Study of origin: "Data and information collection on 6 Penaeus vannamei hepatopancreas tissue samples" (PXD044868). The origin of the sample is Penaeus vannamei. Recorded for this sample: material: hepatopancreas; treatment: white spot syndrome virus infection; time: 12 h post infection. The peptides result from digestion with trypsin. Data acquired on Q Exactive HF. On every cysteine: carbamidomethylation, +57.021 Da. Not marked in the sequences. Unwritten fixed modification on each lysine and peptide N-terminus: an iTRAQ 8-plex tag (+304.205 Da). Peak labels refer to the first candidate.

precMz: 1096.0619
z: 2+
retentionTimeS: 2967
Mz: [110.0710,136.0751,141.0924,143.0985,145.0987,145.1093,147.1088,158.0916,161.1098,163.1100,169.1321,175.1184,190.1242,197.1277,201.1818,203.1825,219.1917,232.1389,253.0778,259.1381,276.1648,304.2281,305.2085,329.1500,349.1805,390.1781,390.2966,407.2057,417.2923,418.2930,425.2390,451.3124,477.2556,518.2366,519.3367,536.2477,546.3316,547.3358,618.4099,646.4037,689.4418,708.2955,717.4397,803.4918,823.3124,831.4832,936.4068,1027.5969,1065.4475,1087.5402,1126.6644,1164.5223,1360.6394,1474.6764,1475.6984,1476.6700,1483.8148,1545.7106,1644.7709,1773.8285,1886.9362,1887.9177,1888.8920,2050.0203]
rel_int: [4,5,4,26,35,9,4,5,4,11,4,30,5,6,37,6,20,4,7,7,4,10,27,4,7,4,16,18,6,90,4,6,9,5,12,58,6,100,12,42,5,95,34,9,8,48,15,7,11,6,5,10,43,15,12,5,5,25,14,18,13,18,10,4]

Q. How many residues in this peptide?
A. Residue count: 17.

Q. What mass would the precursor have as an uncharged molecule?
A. By the relation M = (m/z − 1.00728) × 2, M is 2190.109 Da.

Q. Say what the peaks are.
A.
ion	m/z
y1	175.1184
y2	276.1648
y3	407.2057
y4	536.2477
y6	708.2955
y7	823.3124
y8	936.4068
y9	1065.4475
y10	1164.5223
y12	1360.6394
y13	1474.6764
y14	1545.7106
y15	1644.7709
y16	1773.8285
b1	418.2930
b2	547.3358
b3	646.4037
b4	717.4397
b5	831.4832
b7	1027.5969
b8	1126.6644
b11	1483.8148
y1-NH3	158.0916
y2-NH3	259.1381
y3-NH3	390.1781
y4-H2O	518.2366
a1	390.2966
a2	519.3367
a3	618.4099
a4	689.4418
a5	803.4918
prec-NH3^2+	1087.5402
PV-CO internal	169.1321
PV internal	197.1277
PVVE internal	425.2390
intact tag	305.2085

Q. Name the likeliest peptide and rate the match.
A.
* IEVANPVVELDGDEMTR 0.99

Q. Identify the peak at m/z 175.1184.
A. m/z 175.1184 corresponds to y1, i.e. the last residue (R), charge 1+.

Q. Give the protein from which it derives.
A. Isocitrate dehydrogenase [NADP] (C7M84_023456, A0A3R7SZS6), residues 39 to 55.

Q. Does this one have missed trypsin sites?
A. Missed sites: 0.